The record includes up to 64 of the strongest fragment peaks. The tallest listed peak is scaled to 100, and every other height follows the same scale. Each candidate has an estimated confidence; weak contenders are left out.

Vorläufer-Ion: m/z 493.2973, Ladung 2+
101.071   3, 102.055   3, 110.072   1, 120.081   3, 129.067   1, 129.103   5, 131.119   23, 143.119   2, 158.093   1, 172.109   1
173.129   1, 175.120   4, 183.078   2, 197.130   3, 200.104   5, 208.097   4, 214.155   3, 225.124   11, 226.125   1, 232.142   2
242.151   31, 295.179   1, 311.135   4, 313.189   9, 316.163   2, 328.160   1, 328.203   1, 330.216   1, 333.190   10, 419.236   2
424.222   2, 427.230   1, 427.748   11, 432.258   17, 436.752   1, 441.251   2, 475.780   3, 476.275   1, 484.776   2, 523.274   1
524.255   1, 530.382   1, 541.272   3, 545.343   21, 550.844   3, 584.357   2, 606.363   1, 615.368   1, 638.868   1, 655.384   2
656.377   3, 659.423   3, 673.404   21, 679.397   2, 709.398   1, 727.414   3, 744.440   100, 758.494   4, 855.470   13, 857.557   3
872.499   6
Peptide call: LQAQLVTGR
Assignment confidence: confident
Modifications: none | Elemental formula: C42H76N14O13 | Theoretical neutral mass: 984.5716 Da | Precursor mass error: +8.5 ppm | Share of listed intensity explained: 76% | Bond coverage: 8 of 8 | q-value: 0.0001 | Precursor neutral mass: 984.580 Da | Order not shown by the fragments: none
Identified fragments: immonium Q (101.071) | y_1-NH3 (158.093) | int. QA-CO (172.109) | y_1 (175.120) | int. QA (200.104) | a_2 (214.155) | b_2-NH3 (225.124) | y_2 (232.142) | b_2 (242.151) | b_3-H2O (295.179) | b_3 (313.189) | y_3-NH3 (316.163) | y_6-H2O(2+) (328.203) | y_3 (333.190) | b_4-NH3 (424.222) | y_8-H2O(2+) (427.748) | y_4 (432.258) | y_8(2+) (436.752) | b_4 (441.251) | y_5 (545.343) | y_6-NH3 (656.377) | y_6 (673.404) | y_7-NH3 (727.414) | y_7 (744.440) | y_8-NH3 (855.470) | y_8 (872.499)

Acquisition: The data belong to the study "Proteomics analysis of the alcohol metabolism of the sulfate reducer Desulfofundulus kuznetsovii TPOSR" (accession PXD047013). This one is from Desulfofundulus sp. TPOSR. Experimental condition: strain: TPOSR (DSM 110707); genome: GCF_011393055.1; material: cells; treatment: lactate (20 mM) as electron donor; time: mid-exponential phase. For digestion, trypsin was used. Instrument: Orbitrap Exploris 480 (fragmentation by HCD).